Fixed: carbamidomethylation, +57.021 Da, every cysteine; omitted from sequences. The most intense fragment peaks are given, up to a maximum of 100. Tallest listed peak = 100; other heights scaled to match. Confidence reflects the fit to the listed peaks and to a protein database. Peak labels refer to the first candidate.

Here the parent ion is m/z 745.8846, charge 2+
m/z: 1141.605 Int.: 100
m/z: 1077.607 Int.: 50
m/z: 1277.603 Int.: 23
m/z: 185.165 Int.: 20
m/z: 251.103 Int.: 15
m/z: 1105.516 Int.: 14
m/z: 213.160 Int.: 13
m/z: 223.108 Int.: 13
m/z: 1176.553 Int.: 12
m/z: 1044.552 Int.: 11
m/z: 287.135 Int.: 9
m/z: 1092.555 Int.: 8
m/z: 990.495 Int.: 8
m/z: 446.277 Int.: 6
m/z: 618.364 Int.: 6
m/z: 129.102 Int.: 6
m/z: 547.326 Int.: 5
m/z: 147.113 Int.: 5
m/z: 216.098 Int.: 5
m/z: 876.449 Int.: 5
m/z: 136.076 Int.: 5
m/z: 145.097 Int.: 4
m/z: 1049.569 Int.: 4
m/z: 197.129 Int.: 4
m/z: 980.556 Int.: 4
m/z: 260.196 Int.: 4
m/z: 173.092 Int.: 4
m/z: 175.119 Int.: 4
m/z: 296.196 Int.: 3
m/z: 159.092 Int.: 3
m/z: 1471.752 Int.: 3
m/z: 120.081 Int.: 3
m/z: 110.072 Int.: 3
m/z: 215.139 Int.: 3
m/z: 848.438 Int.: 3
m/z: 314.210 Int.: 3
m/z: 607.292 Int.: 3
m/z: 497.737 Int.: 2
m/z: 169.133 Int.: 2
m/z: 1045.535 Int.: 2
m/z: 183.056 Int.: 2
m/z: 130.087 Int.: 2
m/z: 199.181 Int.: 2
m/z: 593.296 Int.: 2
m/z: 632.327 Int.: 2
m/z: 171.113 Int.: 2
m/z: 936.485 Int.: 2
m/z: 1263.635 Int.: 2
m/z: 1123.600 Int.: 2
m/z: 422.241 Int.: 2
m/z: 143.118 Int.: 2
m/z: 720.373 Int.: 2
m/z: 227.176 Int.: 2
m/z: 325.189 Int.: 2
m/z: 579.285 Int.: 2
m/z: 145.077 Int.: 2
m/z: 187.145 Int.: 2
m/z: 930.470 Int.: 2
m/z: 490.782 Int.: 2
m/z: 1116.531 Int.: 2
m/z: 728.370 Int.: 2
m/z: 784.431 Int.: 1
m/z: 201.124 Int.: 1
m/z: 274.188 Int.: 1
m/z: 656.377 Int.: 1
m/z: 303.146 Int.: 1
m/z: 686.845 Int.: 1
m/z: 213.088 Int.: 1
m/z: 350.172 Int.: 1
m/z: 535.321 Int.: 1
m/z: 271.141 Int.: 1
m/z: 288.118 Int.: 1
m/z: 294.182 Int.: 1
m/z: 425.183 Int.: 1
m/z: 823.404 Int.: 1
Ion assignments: {"129.102": "y1-H2O+", "130.087": "y1-NH3+", "147.113": "y1+", "159.092": "imm(W)", "185.165": "a2+", "213.160": "b2+", "260.196": "y2+", "288.118": "TAD internal", "296.196": "b3-H2O+", "314.210": "b3+", "446.277": "y3+", "547.326": "y4+", "618.364": "y5+", "686.845": "y12-H2O++", "876.449": "y7+", "990.495": "y8+", "1105.516": "y9+", "1176.553": "y10+", "1277.603": "y11+"}
Matches:
* VLTADNEEATWLK via the M+1 peak (confidence 0.90)
Modifications: none; Elemental formula: C66H104N16O23; Monoisotopic mass: 1488.7460 Da; Intensity explained: 31%; Measured neutral mass: 1489.755 Da (M+1 peak); Residues the ladder does not order: V1-L2
Probable co-eluting peptide: SYVPPVQIGEVM[+15.9949]R [z=2] - y1+ 175.119, b2+ 251.103, b3+ 350.172, y5+ 607.292, y6+ 720.373, y9+ 1044.552, y10+ 1141.605

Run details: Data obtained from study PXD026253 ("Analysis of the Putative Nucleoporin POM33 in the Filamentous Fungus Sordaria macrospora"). The sample was prepared from Sordaria macrospora. Conditions of this sample: material: mycelium; medium: biomalt maize medium (BMM), liquid; time: 3 days growth; extract: anti-TagRFP-T pulldown, in-gel tryptic digest. The digestion used trypsin. Instrument used: Q Exactive HF. These are deconvoluted peaks, so an ion of higher charge, the precursor included, can appear at its 1+ m/z.